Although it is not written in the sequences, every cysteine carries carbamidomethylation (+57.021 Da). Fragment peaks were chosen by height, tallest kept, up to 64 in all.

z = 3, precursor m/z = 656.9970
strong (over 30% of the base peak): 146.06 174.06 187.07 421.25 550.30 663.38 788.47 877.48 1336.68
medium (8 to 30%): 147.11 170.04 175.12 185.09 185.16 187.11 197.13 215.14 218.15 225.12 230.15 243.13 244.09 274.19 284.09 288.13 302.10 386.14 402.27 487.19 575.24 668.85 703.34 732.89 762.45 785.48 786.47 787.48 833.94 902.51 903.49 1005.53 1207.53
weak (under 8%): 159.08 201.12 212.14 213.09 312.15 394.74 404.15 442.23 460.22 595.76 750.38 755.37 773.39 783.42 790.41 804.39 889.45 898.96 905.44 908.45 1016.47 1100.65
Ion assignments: 146.06 a1 | 174.06 b1 | 175.12 y1 | 185.09 internal PS | 212.14 internal TK-H2O | 215.14 internal LE-CO | 225.12 internal LE-H2O | 230.15 internal TK | 243.13 internal LE | 244.09 internal QD | 274.19 y2 | 386.14 b3-H2O | 404.15 b3 | 421.25 y3 | 460.22 internal PSFQ | 487.19 b4-H2O | 550.30 y4 | 575.24 internal PSFQD | 663.38 y5 | 668.85 y11++ | 732.89 y12++ | 762.45 y6 | 783.42 y13++ | 833.94 y14++ | 877.48 y7 | 889.45 y15-H2O++ | 1005.53 y8 | 1207.53 b10 | 1336.68 y11
Top candidate: [+42.0106]-METTKPSFQDVLEFVR
Posterior probability: 99%
Chemical formula: C88H137N21O28S
Intensity explained: 60%
From protein: Pole-localizer protein TmaR (tmaR, P0A8M8)
Residues: 1-16
Taxon: Escherichia coli
Order taken from the database: P6-F8

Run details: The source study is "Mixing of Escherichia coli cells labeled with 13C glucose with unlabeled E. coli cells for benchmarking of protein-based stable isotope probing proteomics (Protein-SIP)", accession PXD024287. Sample species: Escherichia coli. Conditions of this sample: strain: K-12; material: cell pellet; medium: M9 minimal medium with glucose. Proteolysis: trypsin. MS/MS on Q Exactive Plus, fragmentation by HCD.